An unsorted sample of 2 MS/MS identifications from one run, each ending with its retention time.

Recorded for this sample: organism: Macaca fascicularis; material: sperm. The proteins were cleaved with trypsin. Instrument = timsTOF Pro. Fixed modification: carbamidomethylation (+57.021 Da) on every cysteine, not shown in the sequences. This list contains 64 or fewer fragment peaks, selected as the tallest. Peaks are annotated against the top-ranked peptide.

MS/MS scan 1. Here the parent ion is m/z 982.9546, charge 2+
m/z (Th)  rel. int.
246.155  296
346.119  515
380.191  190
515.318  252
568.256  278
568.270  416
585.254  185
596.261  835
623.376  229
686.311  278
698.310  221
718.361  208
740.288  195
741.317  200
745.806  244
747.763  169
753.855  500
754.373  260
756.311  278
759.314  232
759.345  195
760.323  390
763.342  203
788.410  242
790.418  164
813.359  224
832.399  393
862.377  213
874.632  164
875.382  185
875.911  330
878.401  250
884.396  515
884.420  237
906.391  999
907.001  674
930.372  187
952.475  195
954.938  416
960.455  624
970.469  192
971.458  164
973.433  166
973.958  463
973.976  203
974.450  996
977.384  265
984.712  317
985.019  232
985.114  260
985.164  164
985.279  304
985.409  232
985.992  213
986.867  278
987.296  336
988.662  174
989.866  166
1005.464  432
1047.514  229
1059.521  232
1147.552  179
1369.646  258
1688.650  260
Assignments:
246.155,y2
718.361,y6
832.399,y7
960.455,y8
1059.521,y9
1369.646,y11
753.855,y12^2
346.119,b3
596.261,b5
759.314,b6
906.391,b7
1005.464,b8
741.317,b6-H2O
568.270,a5
878.401,a7
973.958,parent-H2O^2
974.450,parent-NH3^2
380.191,ELH internal
Sequence: SEELHYFVQNHFTSAR [secure, 99%]
RT (min): 36.6

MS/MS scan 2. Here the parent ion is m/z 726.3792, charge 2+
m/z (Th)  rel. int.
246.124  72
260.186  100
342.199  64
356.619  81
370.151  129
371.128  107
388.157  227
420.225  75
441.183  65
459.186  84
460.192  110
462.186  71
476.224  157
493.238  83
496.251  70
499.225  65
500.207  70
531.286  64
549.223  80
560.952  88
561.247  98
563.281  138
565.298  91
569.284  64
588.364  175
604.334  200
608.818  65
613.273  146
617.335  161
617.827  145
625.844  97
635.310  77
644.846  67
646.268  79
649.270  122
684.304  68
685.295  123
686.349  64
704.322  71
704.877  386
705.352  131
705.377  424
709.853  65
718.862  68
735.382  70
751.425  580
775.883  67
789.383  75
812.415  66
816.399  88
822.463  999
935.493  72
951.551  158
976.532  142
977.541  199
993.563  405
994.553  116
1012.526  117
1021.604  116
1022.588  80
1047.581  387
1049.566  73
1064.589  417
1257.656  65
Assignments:
588.364,y5
751.425,y6
822.463,y7
993.563,y8
1064.589,y9
625.844,y10^2
388.157,b3
976.532,y8-NH3
1047.581,y9-NH3
617.335,y10-NH3^2
370.151,b3-H2O
371.128,b3-NH3
441.183,b4-H2O
613.273,b5-NH3
684.304,b6-NH3
Sequence: NSWAK[Carbamyl]AYNTLIK [probable, 90%]
RT (min): 46.0